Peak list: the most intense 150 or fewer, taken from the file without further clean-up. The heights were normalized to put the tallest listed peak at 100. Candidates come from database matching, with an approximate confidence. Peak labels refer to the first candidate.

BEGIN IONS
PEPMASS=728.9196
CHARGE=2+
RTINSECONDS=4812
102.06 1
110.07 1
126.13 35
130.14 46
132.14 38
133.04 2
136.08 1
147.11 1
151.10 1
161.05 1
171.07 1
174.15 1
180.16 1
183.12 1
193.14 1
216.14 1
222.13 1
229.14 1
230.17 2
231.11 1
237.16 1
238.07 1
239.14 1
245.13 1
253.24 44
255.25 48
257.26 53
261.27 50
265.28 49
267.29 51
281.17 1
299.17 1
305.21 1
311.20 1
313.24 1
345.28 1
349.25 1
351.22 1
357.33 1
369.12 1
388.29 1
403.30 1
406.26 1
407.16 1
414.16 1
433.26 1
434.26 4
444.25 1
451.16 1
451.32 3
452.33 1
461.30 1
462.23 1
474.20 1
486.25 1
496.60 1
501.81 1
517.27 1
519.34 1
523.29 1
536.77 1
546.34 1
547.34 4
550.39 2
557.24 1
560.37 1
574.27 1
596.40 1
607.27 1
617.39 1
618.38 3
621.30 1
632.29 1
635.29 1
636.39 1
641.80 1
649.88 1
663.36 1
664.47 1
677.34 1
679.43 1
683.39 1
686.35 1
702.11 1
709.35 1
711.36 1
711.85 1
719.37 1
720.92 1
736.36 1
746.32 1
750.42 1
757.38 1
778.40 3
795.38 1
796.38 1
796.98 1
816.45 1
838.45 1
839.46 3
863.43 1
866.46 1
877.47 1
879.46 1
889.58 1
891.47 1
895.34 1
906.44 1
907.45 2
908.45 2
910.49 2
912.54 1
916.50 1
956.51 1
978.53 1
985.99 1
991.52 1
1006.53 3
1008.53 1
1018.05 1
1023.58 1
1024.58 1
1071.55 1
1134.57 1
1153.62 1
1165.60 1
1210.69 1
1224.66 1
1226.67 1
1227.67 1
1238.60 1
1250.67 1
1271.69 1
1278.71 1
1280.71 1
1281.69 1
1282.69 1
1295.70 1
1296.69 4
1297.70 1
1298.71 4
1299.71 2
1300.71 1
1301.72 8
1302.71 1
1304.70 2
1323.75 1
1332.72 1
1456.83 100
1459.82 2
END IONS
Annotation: 451.32: y1 +K(+304.21), 550.39: y2 +V, 679.43: y3 +E, 839.46: y4 +C(+57.02), 910.49: y5 +A, 1023.58: y6 +L, 434.26: b1 +(+304.21)-E, 547.34: b2 +L, 618.38: b3 +A, 778.40: b4 +C(+57.02), 907.45: b5 +E, 1006.53: b6 +V, 406.26: a1, 519.34: a2, 1456.83: precursor, 102.06: immonium E, 305.21: whole tag, 126.13: reporter, 130.14: reporter, 132.14: reporter, 908.45: b5 13C, 1024.58: y6 13C
Likeliest peptide: (+304.21)-ELAC(+57.02)EVK(+304.21) 0.90
PTMs: a TMTpro tag on the N-terminus, carbamidomethylation on C4 and a TMTpro tag on K7 | Error: -0.4 ppm | Intensity explained: 40% | Bonds covered: 6 of 6 | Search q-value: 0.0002 | Protein: Myosin-10 (Myh10, A0A8C2MF92) | Organism: Cricetulus griseus | Residues the ladder does not order: none

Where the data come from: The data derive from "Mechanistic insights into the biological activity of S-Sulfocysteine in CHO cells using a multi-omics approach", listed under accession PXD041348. Material from Cricetulus griseus was analysed. The proteins had been digested by trypsin. Data acquired on timsTOF Pro.